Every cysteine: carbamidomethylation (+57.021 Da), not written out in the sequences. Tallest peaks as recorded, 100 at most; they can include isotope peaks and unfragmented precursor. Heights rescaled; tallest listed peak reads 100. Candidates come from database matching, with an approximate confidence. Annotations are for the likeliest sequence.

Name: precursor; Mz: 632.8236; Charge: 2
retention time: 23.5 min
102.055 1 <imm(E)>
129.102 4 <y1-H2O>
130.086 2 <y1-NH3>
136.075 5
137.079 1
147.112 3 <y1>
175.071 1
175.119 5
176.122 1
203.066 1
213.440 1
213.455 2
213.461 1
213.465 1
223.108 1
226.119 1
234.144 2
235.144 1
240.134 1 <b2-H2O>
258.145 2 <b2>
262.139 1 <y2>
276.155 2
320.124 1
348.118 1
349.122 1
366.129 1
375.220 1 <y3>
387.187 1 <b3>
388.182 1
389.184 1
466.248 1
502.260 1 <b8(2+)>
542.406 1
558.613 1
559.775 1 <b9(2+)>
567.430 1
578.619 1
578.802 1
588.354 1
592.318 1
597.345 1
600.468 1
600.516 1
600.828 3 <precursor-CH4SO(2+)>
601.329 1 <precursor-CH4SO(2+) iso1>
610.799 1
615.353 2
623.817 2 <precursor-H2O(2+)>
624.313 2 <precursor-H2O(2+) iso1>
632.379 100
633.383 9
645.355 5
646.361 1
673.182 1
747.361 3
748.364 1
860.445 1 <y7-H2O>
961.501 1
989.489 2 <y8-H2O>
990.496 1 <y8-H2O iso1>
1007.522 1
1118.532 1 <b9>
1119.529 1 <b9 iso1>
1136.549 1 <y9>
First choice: KEEM[Oxidation]DKLLDK
Match confidence: 0.99
Chemical formula: C53H93N13O20S
Monoisotopic mass: 1263.6381 Da
Backbone bonds with an ion: 6 of 9
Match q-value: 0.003
Protein: Neurabin-2 (Ppp1r9b, Q6R891)
Species: Mus musculus
Precursor neutral mass: 1263.633 Da
Residues whose order the peaks leave open: M4-L7

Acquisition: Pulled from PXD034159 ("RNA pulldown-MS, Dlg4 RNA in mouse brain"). Derived from Mus musculus. Experimental condition: material: brain lysate; extract: RNA pulldown eluate (biotin elution). Proteolytic enzyme: trypsin. The measurements were made on Q Exactive HF.